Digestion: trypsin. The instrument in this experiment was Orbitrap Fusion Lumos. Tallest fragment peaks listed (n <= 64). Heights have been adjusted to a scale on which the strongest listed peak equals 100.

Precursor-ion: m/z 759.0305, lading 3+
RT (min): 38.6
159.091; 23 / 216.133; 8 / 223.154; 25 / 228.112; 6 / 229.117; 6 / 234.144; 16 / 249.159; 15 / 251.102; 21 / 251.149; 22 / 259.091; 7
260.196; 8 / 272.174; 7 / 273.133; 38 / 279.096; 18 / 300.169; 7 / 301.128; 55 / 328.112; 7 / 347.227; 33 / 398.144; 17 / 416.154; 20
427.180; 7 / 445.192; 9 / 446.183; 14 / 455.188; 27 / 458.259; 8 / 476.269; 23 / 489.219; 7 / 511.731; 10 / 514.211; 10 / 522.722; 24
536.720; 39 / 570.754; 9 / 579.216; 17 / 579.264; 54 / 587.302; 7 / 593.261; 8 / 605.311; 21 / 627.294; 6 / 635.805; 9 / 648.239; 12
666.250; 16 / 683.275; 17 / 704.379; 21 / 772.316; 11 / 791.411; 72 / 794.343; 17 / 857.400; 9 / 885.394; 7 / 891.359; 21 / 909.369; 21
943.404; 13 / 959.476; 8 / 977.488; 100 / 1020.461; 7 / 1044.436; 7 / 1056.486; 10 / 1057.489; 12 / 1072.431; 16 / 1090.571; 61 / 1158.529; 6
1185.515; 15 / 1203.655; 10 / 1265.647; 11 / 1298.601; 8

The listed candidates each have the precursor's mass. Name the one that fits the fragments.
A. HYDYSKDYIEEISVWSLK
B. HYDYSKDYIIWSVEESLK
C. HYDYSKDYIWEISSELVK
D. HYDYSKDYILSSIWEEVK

HYDYSKDYIIWSVEESLK, candidate B.

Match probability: 99%
Assignments: imm. W 159.091, SK internal 216.133, VE internal 229.117, YS internal 251.102, EE internal 259.091, y2 260.196, IW-CO internal 272.174, a2 273.133, YD internal 279.096, IW internal 300.169, b2 301.128, y3 347.227, b3-H2O 398.144, b3 416.154, SVEE internal 445.192, b7-H2O^2+ 446.183, b7^2+ 455.188, y4-H2O 458.259, y4 476.269, b8^2+ 536.720, b4 579.216, y5-H2O 587.302, b9^2+ 593.261, y5 605.311, b5-H2O 648.239, b5 666.250, y6 704.379, y7 791.411, b6 794.343, b7-H2O 891.359, b7 909.369, y8-H2O 959.476, y8 977.488, a8 1044.436, b17-NH3^2+ 1056.486, b8 1072.431, y9 1090.571, b9 1185.515, y10 1203.655, b10 1298.601